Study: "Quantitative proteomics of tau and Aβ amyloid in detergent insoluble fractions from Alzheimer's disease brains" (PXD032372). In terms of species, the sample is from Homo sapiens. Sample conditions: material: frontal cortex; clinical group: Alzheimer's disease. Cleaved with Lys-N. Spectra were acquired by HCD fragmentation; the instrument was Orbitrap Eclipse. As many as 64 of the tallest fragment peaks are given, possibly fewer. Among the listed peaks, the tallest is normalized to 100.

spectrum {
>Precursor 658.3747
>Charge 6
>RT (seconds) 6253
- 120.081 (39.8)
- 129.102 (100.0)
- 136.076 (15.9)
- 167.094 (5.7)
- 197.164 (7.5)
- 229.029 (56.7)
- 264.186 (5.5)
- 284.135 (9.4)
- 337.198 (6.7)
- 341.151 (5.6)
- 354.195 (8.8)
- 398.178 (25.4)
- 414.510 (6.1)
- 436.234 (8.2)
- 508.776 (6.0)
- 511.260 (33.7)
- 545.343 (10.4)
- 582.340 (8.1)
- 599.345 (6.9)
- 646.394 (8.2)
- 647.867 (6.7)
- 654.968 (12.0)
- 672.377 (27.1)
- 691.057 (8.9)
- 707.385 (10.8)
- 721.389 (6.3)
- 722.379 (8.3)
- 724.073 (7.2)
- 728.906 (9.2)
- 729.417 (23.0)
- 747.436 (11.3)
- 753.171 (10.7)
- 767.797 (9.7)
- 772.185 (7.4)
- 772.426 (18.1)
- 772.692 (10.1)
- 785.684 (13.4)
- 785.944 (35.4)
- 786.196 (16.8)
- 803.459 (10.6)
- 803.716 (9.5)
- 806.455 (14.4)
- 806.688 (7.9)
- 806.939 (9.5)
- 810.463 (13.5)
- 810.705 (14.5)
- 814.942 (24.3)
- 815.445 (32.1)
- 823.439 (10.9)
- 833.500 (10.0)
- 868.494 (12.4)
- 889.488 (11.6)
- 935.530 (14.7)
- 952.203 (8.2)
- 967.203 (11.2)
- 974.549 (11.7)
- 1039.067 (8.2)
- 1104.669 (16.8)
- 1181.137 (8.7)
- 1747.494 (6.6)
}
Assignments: imm F 120.081 | y6 511.260 | y17(2+) M+1 815.445 | y14(2+) 672.377 | y5 398.178 | y17(2+) 814.942 | b7-H2O 729.417 | y19(2+) 935.530 | y9 806.455 | b7 747.436 | y8 707.385 | b5 545.343 | y3 284.135 | y8(2+) 354.195 | b6 646.394 | y15-NH3(2+) 721.389 | y4 341.151
Peptide: KIFGVTTLDIVRANTFVAELKGLDPARVNVPVIGGHAG
Match confidence: 0.90
PTMs: none
Theoretical neutral mass: 3944.2000 Da
Matched intensity: 34%
Backbone bonds with an ion: 12 of 37
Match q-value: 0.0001
Species: Homo sapiens
Precursor neutral mass: 3944.205 Da
Order not shown by the fragments: K1-V5, L8-E19, L20-K21, G22-D24, P25-N29, P31-V32, H36-G38